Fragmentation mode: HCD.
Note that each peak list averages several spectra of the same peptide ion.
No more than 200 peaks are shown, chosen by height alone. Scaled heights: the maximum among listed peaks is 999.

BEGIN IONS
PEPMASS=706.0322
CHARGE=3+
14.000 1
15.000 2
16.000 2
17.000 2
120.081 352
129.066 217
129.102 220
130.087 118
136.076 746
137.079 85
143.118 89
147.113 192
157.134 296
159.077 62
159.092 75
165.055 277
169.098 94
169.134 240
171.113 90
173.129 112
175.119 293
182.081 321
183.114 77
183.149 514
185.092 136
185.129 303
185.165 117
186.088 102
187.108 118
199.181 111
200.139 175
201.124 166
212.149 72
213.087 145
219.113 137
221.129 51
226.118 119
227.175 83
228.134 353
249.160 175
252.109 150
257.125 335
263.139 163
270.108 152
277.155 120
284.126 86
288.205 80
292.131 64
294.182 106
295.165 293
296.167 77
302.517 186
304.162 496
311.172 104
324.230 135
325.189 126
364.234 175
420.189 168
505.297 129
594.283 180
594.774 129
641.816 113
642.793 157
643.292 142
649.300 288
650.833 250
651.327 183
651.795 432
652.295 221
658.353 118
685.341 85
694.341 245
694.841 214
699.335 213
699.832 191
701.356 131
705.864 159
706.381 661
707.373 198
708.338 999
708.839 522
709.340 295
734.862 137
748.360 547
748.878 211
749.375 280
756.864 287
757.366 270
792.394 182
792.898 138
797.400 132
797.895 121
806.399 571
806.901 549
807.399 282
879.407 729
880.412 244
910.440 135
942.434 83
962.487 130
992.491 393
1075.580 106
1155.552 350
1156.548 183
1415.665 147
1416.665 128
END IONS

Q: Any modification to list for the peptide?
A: None to report.

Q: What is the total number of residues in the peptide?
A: 20 residues long.

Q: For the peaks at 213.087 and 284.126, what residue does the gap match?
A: The gap equals 71.039 and corresponds to alanine (A), which has a residue mass of 71.037.

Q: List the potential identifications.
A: DPATGQAHTAHTNLPVPLIY
Reliability: 99%

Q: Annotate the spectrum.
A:
| m/z | ion |
|---|---|
| 182.081 | y1 |
| 295.165 | y2 |
| 505.297 | y4 |
| 213.087 | b2 |
| 284.126 | b3 |
| 594.774 | b12(2+) |
| 651.795 | b13(2+) |
| 1415.665 | b14 |
| 708.338 | b14(2+) |
| 756.864 | b15(2+) |
| 806.399 | b16(2+) |
| 277.155 | y2-H2O |
| 642.793 | b13-H2O(2+) |
| 699.335 | b14-H2O(2+) |
| 797.400 | b16-H2O(2+) |
| 185.092 | a2 |
| 257.125 | internal GQA |
| 294.182 | internal PVP |
| 324.230 | internal PLI |
| 325.189 | internal NLP |
| 136.076 | imm(Y) |
| 137.079 | imm(Y)+i |
| 296.167 | y2+i |
| 643.292 | b13-H2O(2+)+i |
| 652.295 | b13(2+)+i |
| 699.832 | b14-H2O(2+)+i |
| 708.839 | b14(2+)+i |
| 709.340 | b14(2+)+2i |
| 757.366 | b15(2+)+i |
| 797.895 | b16-H2O(2+)+i |
| 806.901 | b16(2+)+i |
| 807.399 | b16(2+)+2i |
| 1416.665 | b14+i |

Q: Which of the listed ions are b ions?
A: b2, b3, b12, b13, b14, b15 and b16.

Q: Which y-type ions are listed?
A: y1, y2 and y4.

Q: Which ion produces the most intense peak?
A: For m/z 708.338, the assignment is b14(2+): the first 14 residues (DPATGQAHTAHTNL), charge 2+.